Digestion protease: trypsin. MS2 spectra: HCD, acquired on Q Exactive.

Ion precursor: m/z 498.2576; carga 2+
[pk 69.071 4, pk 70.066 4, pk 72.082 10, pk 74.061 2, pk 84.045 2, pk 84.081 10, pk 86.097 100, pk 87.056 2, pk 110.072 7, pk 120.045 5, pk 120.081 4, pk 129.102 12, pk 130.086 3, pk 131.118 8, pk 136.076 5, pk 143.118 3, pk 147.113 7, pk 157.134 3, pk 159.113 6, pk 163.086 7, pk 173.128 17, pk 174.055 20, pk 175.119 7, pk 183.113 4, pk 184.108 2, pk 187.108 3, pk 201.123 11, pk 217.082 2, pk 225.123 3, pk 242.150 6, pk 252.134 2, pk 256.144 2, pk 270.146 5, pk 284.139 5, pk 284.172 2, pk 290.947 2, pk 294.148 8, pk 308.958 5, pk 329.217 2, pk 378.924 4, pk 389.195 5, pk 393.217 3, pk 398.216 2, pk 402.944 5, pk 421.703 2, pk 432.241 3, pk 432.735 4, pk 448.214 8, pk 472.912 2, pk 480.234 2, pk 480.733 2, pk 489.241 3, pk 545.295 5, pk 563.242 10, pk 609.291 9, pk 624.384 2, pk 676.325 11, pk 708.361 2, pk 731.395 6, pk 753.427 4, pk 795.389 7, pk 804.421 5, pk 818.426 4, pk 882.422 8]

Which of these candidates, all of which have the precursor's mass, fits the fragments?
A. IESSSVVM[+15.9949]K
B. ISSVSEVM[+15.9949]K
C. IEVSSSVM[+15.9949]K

Candidate B, ISSVSEVM[+15.9949]K.

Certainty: 0.99
Matched peaks: imm(L/I) = 86.097; a2 = 173.128; y1-H2O = 129.102; b2 = 201.123; imm(V) = 72.082; imm(K-NH3) = 84.081; y5 = 609.291; y2 = 294.148; y8 = 882.422; y1 = 147.113; y7 = 795.389; y7-CH4SO = 731.395; internal SV-CO = 159.113; b3-H2O = 270.146; y7-H2O²⁺ = 389.195; y5-CH4SO = 545.295; y8-CH4SO = 818.426; b2-H2O = 183.113; y3 = 393.217; y1-NH3 = 130.086; internal SV = 187.108; y6 = 708.361; imm(E-H2O) = 84.045; y3-CH4SO = 329.217; internal SE = 217.082